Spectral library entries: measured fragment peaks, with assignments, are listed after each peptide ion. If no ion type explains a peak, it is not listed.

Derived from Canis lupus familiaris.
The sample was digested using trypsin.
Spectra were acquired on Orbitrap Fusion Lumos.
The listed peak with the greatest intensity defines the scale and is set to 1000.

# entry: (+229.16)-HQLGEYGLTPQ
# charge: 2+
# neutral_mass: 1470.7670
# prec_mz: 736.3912
(136.08, 42) "immonium Y";(147.08, 324) "y1";(227.10, 161) "y2-NH3";(230.17, 618) "tag ion";(244.13, 1000) "y2";(272.16, 41) "GLT internal"
(339.23, 43) "a1";(345.18, 86) "y3";(367.23, 188) "b1";(397.72, 162) "b5^2";(407.15, 41) "GEYG internal";(479.25, 95) "b6^2"
(495.29, 309) "b2";(498.76, 54) "b7-H2O^2";(507.76, 158) "b7^2";(580.38, 56) "a3";(608.37, 137) "b3";(665.39, 109) "b4"
(766.44, 130) "a5";(794.44, 271) "b5";(929.50, 92) "a6";(957.50, 142) "b6";(1014.52, 472) "b7";(1099.61, 135) "a8"
(1127.60, 236) "b8";(1210.64, 81) "b9-H2O";(1228.65, 59) "b9"
//
ID confidence: 0.99

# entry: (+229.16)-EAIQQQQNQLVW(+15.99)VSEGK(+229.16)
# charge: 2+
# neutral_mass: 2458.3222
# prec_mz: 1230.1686
(230.17, 965) "tag ion";(243.11, 104) "QN internal";(257.13, 111) "QQ internal";(331.22, 221) "a1";(356.19, 80) "NQL internal";(359.21, 712) "b1"
(376.28, 256) "y1";(402.25, 230) "a2";(430.25, 1000) "b2";(433.30, 708) "y2";(515.34, 331) "a3";(543.33, 729) "b3"
(562.34, 273) "y3";(631.36, 90) "y4-H2O";(643.40, 103) "a4";(649.37, 786) "y4";(671.39, 600) "b4";(748.44, 398) "y5"
(771.46, 146) "a5";(799.45, 444) "b5";(899.51, 106) "a6";(927.51, 454) "b6";(932.50, 844) "y6-H2O";(950.51, 302) "y6"
(1049.59, 134) "y7";(1055.57, 135) "b7";(1162.66, 116) "y8";(1169.61, 242) "b8";(1280.65, 124) "b9-NH3";(1297.67, 212) "b9"
(1404.77, 86) "y10";(1410.75, 141) "b10"
//
ID confidence: 0.90

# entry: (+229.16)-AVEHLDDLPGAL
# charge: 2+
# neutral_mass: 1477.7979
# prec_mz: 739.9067
(110.07, 80) "immonium H";(132.10, 32) "y1";(155.08, 153) "PG internal";(203.14, 47) "y2";(226.12, 197) "PGA internal";(230.17, 191) "tag ion"
(260.16, 40) "y3";(273.21, 37) "a1";(301.21, 36) "b1";(344.14, 43) "LDD internal";(357.21, 199) "y4";(400.28, 88) "b2"
(447.75, 223) "b6^2";(481.20, 37) "HLDD internal";(496.26, 77) "b7-H2O^2";(505.26, 1000) "b7^2";(529.32, 314) "b3";(561.80, 99) "b8^2"
(666.38, 247) "b4";(730.90, 43) "parent-H2O^2";(779.47, 42) "b5";(894.49, 61) "b6";(1009.52, 465) "b7";(1094.61, 50) "a8"
(1122.60, 65) "b8"
//
ID confidence: 0.99